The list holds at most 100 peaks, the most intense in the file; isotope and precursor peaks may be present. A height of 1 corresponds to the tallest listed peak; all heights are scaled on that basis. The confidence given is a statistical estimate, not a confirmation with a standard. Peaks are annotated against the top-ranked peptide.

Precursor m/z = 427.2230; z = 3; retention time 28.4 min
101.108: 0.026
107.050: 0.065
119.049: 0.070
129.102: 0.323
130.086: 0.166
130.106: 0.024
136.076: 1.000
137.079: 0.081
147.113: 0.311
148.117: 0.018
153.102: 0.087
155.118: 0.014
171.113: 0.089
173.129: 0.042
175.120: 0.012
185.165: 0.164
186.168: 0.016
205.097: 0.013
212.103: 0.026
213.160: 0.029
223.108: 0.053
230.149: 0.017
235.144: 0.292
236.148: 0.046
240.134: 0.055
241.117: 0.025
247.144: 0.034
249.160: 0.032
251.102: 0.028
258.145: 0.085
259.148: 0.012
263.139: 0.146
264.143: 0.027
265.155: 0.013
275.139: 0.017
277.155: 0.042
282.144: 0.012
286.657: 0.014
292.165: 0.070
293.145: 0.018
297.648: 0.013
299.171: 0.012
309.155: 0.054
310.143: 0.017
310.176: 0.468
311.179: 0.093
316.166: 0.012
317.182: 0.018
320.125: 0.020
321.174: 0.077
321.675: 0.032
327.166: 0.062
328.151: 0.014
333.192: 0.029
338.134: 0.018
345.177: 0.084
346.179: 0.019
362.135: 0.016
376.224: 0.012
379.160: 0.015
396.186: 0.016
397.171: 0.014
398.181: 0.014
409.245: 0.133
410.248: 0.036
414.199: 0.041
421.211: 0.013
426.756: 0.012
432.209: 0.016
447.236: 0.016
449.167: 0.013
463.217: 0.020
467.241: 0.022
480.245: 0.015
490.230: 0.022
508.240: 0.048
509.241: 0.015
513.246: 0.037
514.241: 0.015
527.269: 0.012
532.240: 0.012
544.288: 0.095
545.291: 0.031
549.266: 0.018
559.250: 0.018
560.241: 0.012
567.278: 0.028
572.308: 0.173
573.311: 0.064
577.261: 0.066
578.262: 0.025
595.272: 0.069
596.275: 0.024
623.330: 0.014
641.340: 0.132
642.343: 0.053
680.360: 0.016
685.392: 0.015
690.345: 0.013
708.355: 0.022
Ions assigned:
- 147.113: y1+
- 310.176: y2+
- 409.245: y3+
- 572.308: y4+
- 286.657: y4++
- 685.392: y5+
- 258.145: b2+
- 345.177: b3+
- 508.240: b4+
- 595.272: b5+
- 708.355: b6+
- 567.278: b9++
- 129.102: y1-H2O+
- 130.086: y1-NH3+
- 292.165: y2-H2O+
- 240.134: b2-H2O+
- 241.117: b2-NH3+
- 327.166: b3-H2O+
- 328.151: b3-NH3+
- 490.230: b4-H2O+
- 577.261: b5-H2O+
- 690.345: b6-H2O+
- 101.108: a1+
- 230.149: a2+
- 317.182: a3+
- 480.245: a4+
- 680.360: a6+
- 223.108: int. SY-CO
- 235.144: int. YV-CO
- 249.160: int. IY-CO
- 251.102: int. SY
- 263.139: int. YV
- 277.155: int. IY
- 320.125: int. SYS-H2O
- 338.134: int. SYS
- 376.224: int. IYV
- 136.076: immonium Y
- 130.106: y1-H2O+ M+1
- 137.079: immonium Y M+1
- 148.117: y1+ M+1
- 236.148: int. YV-CO M+1
- 259.148: b2+ M+1
- 264.143: int. YV M+1
- 311.179: y2+ M+1
- 346.179: b3+ M+1
- 410.248: y3+ M+1
- 509.241: b4+ M+1
- 573.311: y4+ M+1
- 578.262: b5-H2O+ M+1
- 596.275: b5+ M+1
Best hit: KESYSIYVYK [0.99]
Modifications: none
Monoisotopic mass: 1278.6496 Da
Mass error: -1.9 ppm
Cleavages seen: 8 of 9
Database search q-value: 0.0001
Observed mass: 1278.647 Da
Residues the ladder does not order: K1-E2

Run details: The sample under study is from Homo sapiens. Recorded for this sample: strain: HEK293T; material: nuclear extract pull-down; extract: mononucleosome pull-down, in-gel digest; bait: H2AK119ub1 mononucleosome and unmodified H2A mononucleosome mixed. The peptides result from digestion with trypsin. The fragmentation method was HCD, and the measurements were made on Q Exactive.